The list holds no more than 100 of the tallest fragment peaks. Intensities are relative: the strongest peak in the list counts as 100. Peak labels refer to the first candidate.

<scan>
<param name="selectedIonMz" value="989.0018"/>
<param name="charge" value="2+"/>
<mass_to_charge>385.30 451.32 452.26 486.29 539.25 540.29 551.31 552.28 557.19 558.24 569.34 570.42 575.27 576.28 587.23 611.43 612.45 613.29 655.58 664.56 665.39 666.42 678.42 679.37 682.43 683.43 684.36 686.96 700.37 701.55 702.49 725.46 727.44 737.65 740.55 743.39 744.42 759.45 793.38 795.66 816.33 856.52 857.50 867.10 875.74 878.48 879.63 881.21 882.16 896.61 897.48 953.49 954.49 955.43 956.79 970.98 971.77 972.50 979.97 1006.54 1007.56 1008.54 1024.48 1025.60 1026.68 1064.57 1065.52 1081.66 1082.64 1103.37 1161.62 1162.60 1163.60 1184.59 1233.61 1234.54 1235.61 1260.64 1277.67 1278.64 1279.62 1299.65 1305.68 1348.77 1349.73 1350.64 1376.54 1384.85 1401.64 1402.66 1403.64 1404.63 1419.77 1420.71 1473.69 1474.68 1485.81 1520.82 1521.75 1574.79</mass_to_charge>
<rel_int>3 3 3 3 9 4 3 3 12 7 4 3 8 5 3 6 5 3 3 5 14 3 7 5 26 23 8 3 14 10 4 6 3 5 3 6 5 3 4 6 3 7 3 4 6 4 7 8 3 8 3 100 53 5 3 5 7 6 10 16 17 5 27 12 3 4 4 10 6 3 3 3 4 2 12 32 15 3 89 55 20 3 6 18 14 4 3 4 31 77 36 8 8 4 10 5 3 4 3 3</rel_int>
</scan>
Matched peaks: 575.27 y5, 759.45 y7 +PS, 856.52 y8 +P, 953.49 y9 +P, 1081.66 y10 +Q, 1277.67 y12 +PV, 1348.77 y13 +A, 1419.77 y14 +A, 1520.82 y15 +T, 700.37 b7, 896.61 b9 +PV, 1024.48 b10 +Q, 1402.66 b14, 557.19 y5-H2O, 1064.57 y10-NH3, 1162.60 y11-H2O, 1163.60 y11-NH3, 1260.64 y12-NH3, 611.43 b6-H2O, 682.43 b7-H2O, 878.48 b9-H2O, 1006.54 b10-H2O, 1007.56 b10-NH3, 1384.85 b14-H2O, 979.97 parent-H2O++, 857.50 y8 M+1, 897.48 b9 M+1, 954.49 y9 M+1, 1008.54 b10-NH3 M+1, 1025.60 b10 M+1, 1082.64 y10 M+1, 1278.64 y12 M+1, 1349.73 y13 M+1, 1403.64 b14 M+1, 1420.71 y14 M+1, 1521.75 y15 M+1
Peptide: INTQTAAPVQPPPSDAVDR
Conf.: 99%
Mods: none; Molecular formula: C84H137N25O30; Calculated mass: 1975.9963 Da; Explained intensity: 62%; Bonds covered: 9 of 18; Residues whose order the peaks leave open: I1-Q4, P8-V9, P13-S14, D15-R19

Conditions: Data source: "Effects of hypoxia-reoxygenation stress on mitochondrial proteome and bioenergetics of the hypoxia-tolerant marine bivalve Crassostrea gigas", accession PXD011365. The sample derives from Magallana gigas. Conditions of this sample: material: gill mitochondria; extract: phosphoprotein-enriched mitochondrial proteins. Proteins were cut into peptides with trypsin. Fragments were measured at unit resolution, so match them within 0.5 m/z.